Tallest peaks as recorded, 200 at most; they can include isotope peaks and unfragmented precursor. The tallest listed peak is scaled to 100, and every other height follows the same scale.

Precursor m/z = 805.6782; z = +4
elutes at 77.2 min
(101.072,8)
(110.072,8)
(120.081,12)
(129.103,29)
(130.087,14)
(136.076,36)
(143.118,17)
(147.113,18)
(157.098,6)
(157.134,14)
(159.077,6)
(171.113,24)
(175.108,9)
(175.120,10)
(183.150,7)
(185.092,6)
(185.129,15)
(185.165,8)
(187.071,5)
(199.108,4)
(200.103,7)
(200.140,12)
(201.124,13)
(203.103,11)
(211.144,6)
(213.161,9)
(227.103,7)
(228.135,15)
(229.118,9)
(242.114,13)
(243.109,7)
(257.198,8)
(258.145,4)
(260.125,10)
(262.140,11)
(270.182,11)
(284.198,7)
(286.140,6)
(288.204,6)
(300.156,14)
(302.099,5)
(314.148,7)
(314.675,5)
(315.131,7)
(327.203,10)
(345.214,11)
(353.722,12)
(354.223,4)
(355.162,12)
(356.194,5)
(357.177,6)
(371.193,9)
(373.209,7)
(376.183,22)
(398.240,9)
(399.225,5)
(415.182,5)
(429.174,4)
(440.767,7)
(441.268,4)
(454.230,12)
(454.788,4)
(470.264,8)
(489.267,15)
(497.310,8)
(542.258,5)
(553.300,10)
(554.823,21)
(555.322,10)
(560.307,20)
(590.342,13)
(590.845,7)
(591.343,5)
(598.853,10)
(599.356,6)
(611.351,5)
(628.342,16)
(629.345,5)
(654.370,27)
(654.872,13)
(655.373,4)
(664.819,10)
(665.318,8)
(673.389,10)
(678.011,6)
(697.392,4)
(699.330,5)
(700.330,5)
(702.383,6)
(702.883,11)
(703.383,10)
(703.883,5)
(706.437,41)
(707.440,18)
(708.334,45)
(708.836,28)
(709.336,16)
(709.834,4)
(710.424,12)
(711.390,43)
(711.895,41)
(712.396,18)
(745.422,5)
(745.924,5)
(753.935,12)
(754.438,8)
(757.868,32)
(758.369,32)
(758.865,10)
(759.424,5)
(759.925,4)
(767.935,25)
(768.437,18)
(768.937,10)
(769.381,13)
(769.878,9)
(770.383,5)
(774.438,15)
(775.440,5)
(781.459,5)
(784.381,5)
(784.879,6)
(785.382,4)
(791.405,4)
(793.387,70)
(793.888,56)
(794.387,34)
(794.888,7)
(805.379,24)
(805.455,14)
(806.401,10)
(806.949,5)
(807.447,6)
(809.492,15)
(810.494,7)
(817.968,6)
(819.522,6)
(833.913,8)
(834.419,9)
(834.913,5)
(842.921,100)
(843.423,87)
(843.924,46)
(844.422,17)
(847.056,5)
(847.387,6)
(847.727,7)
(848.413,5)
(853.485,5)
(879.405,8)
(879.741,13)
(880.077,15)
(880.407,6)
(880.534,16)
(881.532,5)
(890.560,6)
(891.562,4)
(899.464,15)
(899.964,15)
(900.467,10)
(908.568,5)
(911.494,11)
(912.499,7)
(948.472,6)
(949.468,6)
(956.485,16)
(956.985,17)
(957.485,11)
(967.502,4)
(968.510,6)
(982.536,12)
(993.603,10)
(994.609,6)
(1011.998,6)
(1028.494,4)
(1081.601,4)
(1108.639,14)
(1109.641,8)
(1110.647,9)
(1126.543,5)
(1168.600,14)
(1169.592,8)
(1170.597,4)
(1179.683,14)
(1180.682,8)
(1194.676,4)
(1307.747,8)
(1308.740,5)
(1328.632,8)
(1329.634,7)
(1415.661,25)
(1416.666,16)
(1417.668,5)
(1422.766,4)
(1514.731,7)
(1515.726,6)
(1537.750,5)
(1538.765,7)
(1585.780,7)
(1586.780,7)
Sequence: KKPEQVVALDAQNIVAVSC(cam)GEAHTLALNDK selected as M+1
Match confidence: fairly high
Elemental formula: C138H232N40O46S
Theoretical neutral mass: 3217.6765 Da
Explained intensity: 74%
Bonds covered: 26 of 29
Protein match: Probable E3 ubiquitin-protein ligase HERC4 (HERC4, Q5GLZ8)
Species: Homo sapiens
Order taken from the database: P3-Q5
Matched peaks:
| m/z | ion |
|---|---|
| 101.07 | Q immonium |
| 110.07 | H immonium |
| 129.10 | b(2)++ |
| 130.09 | y(1)-NH3+ |
| 143.12 | internal-VA-CO |
| 147.11 | y(1)+ |
| 157.13 | internal-AL-CO |
| 159.08 | internal-DA-CO |
| 171.11 | internal-VA |
| 185.13 | internal-AL |
| 185.17 | internal-IV-CO |
| 187.07 | internal-DA |
| 199.11 | internal-PE-CO |
| 200.10 | internal-AQ |
| 200.14 | internal-QV-CO |
| 201.12 | internal-LD-CO |
| 213.16 | internal-IV |
| 227.10 | internal-PE |
| 228.14 | internal-QV |
| 229.12 | internal-LD |
| 243.11 | internal-QN |
| 257.20 | b(2)+ |
| 258.15 | internal-AVS |
| 262.14 | y(2)+ |
| 270.18 | internal-VVA |
| 284.20 | internal-VAL |
| 300.16 | internal-ALD |
| 314.15 | internal-AQN |
| 315.13 | internal-DAQ |
| 327.20 | internal-QVV |
| 355.16 | internal-PEQ |
| 356.19 | internal-QNI |
| 357.18 | internal-EQV |
| 371.19 | y(10)+++ |
| 376.18 | y(3)+ |
| 398.24 | internal-QVVA |
| 399.23 | internal-VALD |
| 429.17 | internal-DAQN |
| 440.77 | b(8)++ |
| 441.27 | b(8)++ iso1 |
| 454.23 | internal-PEQV |
| 489.27 | y(4)+ |
| 497.31 | b(9)++ |
| 553.30 | internal-PEQVV |
| 554.82 | b(10)++ |
| 555.32 | b(10)++ iso1 |
| 560.31 | y(5)+ |
| 590.34 | b(11)++ |
| 590.85 | b(11)++ iso1 |
| 591.34 | b(11)++ iso2 |
| 611.35 | b(5)+ |
| 654.37 | b(12)++ |
| 654.87 | b(12)++ iso1 |
| 655.37 | b(12)++ iso2 |
| 664.82 | y(12)++ |
| 665.32 | y(12)++ iso1 |
| 673.39 | y(6)+ |
| 699.33 | y(13)-H2O++ |
| 702.38 | b(13)-H2O++ |
| 702.88 | b(13)-NH3++ |
| 703.38 | b(13)-NH3++ iso1 |
| 703.88 | b(13)-NH3++ iso2 |
| 708.33 | y(13)++ |
| 708.84 | y(13)++ iso1 |
| 709.34 | y(13)++ iso2 |
| 709.83 | y(13)++ iso3 |
| 710.42 | b(6)+ |
| 711.39 | b(13)++ |
| 711.90 | b(13)++ iso1 |
| 712.40 | b(13)++ iso2 |
| 757.87 | y(14)++ |
| 758.37 | y(14)++ iso1 |
| 758.87 | y(14)++ iso2 |
| 759.42 | b(14)-NH3++ |
| 759.93 | b(14)-NH3++ iso1 |
| 767.94 | b(14)++ |
| 768.44 | b(14)++ iso1 |
| 768.94 | b(14)++ iso2 |
| 774.44 | y(7)+ |
| 775.44 | y(7)+ iso1 |
| 784.38 | y(15)-H2O++ |
| 784.88 | y(15)-NH3++ |
| 785.38 | y(15)-NH3++ iso1 |
| 793.39 | y(15)++ |
| 793.89 | y(15)++ iso1 |
| 794.39 | y(15)++ iso2 |
| 794.89 | y(15)++ iso3 |
| 809.49 | b(7)+ |
| 810.49 | b(7)+ iso1 |
| 833.91 | y(16)-H2O++ |
| 834.42 | y(16)-H2O++ iso1 |
| 842.92 | y(16)++ |
| 843.42 | y(16)++ iso1 |
| 843.92 | y(16)++ iso2 |
| 844.42 | y(16)++ iso3 |
| 880.53 | b(8)+ |
| 881.53 | b(8)+ iso1 |
| 899.46 | y(17)++ |
| 899.96 | y(17)++ iso1 |
| 900.47 | y(17)++ iso2 |
| 911.49 | y(8)+ |
| 912.50 | y(8)+ iso1 |
| 956.49 | y(18)++ |
| 956.99 | y(18)++ iso1 |
| 957.49 | y(18)++ iso2 |
| 982.54 | y(9)+ |
| 993.60 | b(9)+ |
| 994.61 | b(9)+ iso1 |
| 1012.00 | y(19)-NH3++ |
| 1108.64 | b(10)+ |
| 1109.64 | b(10)+ iso1 |
| 1110.65 | b(10)+ iso2 |
| 1168.60 | y(11)+ |
| 1179.68 | b(11)+ |
| 1180.68 | b(11)+ iso1 |
| 1328.63 | y(12)+ |
| 1329.63 | y(12)+ iso1 |
| 1415.66 | y(13)+ |
| 1416.67 | y(13)+ iso1 |
| 1417.67 | y(13)+ iso2 |
| 1514.73 | y(14)+ |
| 1515.73 | y(14)+ iso1 |
| 1585.78 | y(15)+ |
| 1586.78 | y(15)+ iso1 |

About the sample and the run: The origin of the sample is Homo sapiens. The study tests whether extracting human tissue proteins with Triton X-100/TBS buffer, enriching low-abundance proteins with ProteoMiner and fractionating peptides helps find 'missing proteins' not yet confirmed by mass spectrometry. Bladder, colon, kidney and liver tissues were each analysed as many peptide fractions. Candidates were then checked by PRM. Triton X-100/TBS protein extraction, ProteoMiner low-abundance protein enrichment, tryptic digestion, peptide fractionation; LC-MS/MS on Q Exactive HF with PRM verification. Sample details: material: kidney tissue; method: LC-MS/MS, Q Exactive HF. Proteolytic enzyme: trypsin. Acquired with HCD fragmentation.